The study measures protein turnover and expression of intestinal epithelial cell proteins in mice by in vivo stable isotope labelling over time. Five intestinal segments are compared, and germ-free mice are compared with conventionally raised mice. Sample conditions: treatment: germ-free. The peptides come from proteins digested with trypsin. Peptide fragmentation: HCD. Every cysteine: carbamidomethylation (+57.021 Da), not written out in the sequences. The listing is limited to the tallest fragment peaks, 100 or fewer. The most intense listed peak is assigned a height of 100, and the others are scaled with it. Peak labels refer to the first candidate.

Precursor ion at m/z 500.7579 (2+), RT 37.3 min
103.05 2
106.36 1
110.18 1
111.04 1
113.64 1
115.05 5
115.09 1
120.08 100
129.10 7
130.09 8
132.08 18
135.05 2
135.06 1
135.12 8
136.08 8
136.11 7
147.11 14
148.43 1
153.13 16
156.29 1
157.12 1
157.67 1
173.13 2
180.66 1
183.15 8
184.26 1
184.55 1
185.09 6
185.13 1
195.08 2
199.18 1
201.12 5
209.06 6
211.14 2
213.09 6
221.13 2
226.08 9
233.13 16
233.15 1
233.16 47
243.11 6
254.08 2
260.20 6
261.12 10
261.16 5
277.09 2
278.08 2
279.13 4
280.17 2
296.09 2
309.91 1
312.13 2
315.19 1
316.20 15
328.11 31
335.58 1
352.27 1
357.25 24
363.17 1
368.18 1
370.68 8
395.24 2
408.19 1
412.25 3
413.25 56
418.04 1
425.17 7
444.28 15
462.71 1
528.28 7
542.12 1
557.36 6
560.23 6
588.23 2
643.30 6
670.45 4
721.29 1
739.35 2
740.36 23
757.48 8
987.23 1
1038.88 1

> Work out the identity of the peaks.
153.13: y1 +K[+6.0201]
316.20: y2 +Y
413.25: y3 +P
528.28: y4 +D
643.30: y5 +D
740.36: y6 +P
370.68: y6^2+
261.16: b2 +LF
135.12: y1-H2O
136.11: y1-NH3
395.24: y3-H2O
233.16: a2
185.09: internal PD-CO
213.09: internal PD
233.13: internal PY-CO
261.12: internal PY
328.11: internal PDD
425.17: internal PDDP
588.23: internal PDDPY
120.08: Imm-F
136.08: Imm-Y

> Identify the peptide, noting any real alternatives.
LFPDDPYK[+6.0201] (0.99)

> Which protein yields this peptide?
Glutathione S-transferase omega-1 (Gsto1, O09131), residues 102 to 109.

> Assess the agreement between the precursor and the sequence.
The calculated m/z comes out at 500.7577, for an error of +0.4 ppm.

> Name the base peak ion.
The ion Imm-F accounts for m/z 120.08: the immonium ion of phenylalanine.

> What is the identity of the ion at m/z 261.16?
m/z 261.16 is due to b2, that is, the first 2 residues (LF), charge 1+.